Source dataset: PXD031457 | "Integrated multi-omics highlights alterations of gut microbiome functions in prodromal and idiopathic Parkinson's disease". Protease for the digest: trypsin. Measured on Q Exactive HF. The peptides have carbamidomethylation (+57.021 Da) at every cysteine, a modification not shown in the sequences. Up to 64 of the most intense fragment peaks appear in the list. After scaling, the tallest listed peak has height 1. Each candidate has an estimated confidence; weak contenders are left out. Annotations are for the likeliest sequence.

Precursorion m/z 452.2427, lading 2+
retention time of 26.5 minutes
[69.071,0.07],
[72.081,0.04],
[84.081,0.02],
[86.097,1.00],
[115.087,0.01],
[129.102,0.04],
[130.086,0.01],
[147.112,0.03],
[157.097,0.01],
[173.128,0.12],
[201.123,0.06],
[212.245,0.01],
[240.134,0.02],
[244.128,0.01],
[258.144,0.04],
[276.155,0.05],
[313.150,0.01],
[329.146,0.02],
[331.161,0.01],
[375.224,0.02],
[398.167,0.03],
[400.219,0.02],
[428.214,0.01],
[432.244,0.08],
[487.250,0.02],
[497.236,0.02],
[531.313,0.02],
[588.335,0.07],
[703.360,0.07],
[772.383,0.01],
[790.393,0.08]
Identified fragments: 147.112: y1 | 276.155: y2 | 375.224: y3 | 432.244: y4 | 531.313: y5 | 588.335: y6 | 703.360: y7 | 790.393: y8 | 201.123: b2 | 129.102: y1-18 | 130.086: y1-17 | 258.144: y2-18 | 772.383: y8-18 | 173.128: a2 | 157.097: int. GV | 329.146: int. N(+0.98)GVG | 72.081: Imm-V | 84.081: Imm-K-17 | 86.097: Imm-L/I
Peptide matches:
1. LSN(+0.98)GVGVEK, probability 0.99
Modifications: deamidation on N3
Bonds covered: 8 of 8
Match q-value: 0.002
Measured neutral mass: 902.471 Da
Residues whose order the peaks leave open: none